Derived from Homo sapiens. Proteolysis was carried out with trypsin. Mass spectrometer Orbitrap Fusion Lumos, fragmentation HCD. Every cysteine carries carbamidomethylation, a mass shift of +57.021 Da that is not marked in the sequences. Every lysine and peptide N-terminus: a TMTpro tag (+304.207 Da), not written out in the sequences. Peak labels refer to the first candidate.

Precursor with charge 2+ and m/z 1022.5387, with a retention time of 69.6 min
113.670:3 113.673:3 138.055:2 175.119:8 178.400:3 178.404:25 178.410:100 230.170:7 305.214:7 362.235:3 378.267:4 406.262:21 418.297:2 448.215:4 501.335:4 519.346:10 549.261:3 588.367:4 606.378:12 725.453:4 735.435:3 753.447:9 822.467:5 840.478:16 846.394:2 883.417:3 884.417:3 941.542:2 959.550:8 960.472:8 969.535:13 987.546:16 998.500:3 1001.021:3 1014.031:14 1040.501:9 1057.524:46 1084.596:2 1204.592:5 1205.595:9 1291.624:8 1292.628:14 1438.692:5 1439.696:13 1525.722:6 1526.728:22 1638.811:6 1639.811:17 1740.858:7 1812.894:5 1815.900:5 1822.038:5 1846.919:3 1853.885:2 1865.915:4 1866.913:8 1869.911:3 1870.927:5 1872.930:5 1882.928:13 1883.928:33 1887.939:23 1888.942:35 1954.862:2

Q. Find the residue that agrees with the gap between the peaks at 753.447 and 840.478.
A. That is a gap of 87.031, so it matches serine (S) (residue mass 87.032).

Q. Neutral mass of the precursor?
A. That works out to 2043.063 Da: (m/z − 1.00728) × 2.

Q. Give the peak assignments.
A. y10 = 1057.52 | b1 = 406.26 | b5 = 840.48 | b6 = 987.55 | precursor-NH3++ = 1014.03 | b6-H2O = 969.54 | b3 = 606.38 | b2 = 519.35 | y10-NH3 = 1040.50 | b4 = 753.45 | y9 = 960.47 | y1 = 175.12 | a6 = 959.55 | y12 = 1291.62 | whole tag = 305.21 | y15 = 1638.81 | y14 = 1525.72 | y11 = 1204.59 | b5-H2O = 822.47 | y13 = 1438.69 | y4 = 448.22 | b2-H2O = 501.34 | a1 = 378.27 | a4 = 725.45 | b3-H2O = 588.37 | b4-H2O = 735.44 | y5 = 549.26 | y8-NH3 = 846.39 | b7 = 1084.60

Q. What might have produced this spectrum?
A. TLSFSFPPNTVTGSER, 99%

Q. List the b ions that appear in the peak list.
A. b1, b2, b3, b4, b5, b6 and b7.

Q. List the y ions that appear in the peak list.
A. y1, y4, y5, y9, y10, y11, y12, y13, y14 and y15.